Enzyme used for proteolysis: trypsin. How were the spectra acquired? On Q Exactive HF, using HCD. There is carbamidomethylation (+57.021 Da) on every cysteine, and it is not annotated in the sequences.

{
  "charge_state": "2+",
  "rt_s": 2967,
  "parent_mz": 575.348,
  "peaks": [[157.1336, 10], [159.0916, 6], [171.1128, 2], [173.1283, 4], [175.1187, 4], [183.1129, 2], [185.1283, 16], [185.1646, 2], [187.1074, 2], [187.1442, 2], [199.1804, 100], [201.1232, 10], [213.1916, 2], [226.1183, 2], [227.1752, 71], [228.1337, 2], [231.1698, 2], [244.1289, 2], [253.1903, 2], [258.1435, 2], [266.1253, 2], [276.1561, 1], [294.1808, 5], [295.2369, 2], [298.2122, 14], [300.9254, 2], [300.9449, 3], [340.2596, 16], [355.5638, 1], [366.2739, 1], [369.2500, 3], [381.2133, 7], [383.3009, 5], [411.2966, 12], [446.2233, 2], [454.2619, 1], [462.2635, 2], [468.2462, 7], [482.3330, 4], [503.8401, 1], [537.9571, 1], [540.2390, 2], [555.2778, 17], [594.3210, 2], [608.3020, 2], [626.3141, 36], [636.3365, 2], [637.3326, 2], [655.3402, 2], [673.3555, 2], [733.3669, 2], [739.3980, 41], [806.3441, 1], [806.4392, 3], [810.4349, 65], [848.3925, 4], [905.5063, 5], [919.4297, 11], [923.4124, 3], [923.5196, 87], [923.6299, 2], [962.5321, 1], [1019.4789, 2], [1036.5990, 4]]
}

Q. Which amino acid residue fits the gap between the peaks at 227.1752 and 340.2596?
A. The distance between the peaks is 113.0844, which fits the residue mass of leucine or isoleucine (L/I), 113.0841.

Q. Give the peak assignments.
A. 157.1336 [IA-CO internal], 185.1283 [IA internal], 199.1804 [a2], 227.1752 [b2], 294.1808 [y2], 298.2122 [IIA internal], 340.2596 [b3], 369.2500 [IALA internal], 381.2133 [y3], 383.3009 [a4], 411.2966 [b4], 462.2635 [y9^2], 468.2462 [y4], 555.2778 [y5], 608.3020 [y6-H2O], 626.3141 [y6], 739.3980 [y7], 810.4349 [y8], 905.5063 [y9-H2O], 923.5196 [y9], 1036.5990 [y10]

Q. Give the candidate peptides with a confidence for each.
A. LIIALASSSFK (confidence 0.99)

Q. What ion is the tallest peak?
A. It is a2 at m/z 199.1804: the first 2 residues (LI), charge 1+, minus CO.